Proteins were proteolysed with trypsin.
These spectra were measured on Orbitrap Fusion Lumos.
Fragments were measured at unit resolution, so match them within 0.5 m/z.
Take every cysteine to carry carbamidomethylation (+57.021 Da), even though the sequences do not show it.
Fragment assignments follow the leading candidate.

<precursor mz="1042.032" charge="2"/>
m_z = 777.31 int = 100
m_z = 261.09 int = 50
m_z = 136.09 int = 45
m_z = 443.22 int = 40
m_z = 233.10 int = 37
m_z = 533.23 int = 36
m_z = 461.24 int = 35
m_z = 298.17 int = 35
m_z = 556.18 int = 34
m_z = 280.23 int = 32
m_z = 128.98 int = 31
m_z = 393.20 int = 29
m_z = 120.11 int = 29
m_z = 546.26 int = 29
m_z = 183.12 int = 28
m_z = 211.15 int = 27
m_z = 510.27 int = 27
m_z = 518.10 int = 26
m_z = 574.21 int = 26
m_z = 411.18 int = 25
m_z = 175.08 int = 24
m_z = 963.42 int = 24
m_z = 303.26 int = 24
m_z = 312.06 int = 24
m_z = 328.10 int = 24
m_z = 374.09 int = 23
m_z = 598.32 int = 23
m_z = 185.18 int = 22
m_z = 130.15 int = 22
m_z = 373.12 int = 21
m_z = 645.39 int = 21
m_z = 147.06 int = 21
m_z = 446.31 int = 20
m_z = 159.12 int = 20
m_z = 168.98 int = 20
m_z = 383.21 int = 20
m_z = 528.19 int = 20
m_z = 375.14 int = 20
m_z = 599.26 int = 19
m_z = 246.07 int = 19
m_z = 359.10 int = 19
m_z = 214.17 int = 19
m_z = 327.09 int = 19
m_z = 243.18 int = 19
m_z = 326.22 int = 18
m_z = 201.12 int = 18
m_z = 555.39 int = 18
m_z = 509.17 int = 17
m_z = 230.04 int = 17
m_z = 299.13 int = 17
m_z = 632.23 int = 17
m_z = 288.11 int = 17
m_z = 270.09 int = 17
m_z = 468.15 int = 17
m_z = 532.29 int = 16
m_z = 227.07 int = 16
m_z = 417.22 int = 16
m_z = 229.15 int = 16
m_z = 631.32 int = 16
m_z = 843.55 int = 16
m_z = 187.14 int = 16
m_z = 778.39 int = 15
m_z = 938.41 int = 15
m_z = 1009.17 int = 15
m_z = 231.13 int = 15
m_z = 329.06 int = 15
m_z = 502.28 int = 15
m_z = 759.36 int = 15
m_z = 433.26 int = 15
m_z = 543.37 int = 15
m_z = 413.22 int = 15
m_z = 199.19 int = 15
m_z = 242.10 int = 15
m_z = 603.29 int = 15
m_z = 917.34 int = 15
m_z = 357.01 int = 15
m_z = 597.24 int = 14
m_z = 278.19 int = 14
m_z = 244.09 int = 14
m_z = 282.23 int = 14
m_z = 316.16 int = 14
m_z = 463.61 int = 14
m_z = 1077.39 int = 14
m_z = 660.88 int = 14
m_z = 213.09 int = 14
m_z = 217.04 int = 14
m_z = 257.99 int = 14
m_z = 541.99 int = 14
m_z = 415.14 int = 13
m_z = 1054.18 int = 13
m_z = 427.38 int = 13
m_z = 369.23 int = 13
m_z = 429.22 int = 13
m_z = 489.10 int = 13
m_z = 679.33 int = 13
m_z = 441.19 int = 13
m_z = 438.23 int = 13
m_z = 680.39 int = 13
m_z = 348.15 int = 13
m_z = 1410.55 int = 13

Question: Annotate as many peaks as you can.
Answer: 147.06 = y1 +K, 246.07 = y2 +V, 303.26 = y3 +G, 533.23 = y5 +TE, 777.31 = y7 +PF, 963.42 = y8 +W, 1077.39 = y9 +N, 1410.55 = y12 +GEF, 261.09 = b2 +YP, 374.09 = b3 +L, 461.24 = b4 +S, 574.21 = b5 +I, 128.98 = y1-H2O, 229.15 = y2-NH3, 415.14 = y4-NH3, 759.36 = y7-H2O, 443.22 = b4-H2O, 556.18 = b5-H2O, 233.10 = a2, 433.26 = a4, 546.26 = a5, 645.39 = a6, 120.11 = F immonium, 159.12 = W immonium, 778.39 = y7 13C

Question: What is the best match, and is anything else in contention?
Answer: YPLSIVGEFNWPFTEGVK
How sure: 99%

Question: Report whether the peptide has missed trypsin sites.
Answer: Zero missed sites.

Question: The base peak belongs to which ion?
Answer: Assignment for m/z 777.31: y7, i.e. the last 7 residues (PFTEGVK), charge 1+.

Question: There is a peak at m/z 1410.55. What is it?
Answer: m/z 1410.55, ion y12, the last 12 residues (GEFNWPFTEGVK), charge 1+.

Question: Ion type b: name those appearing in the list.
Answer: b2, b3, b4 and b5.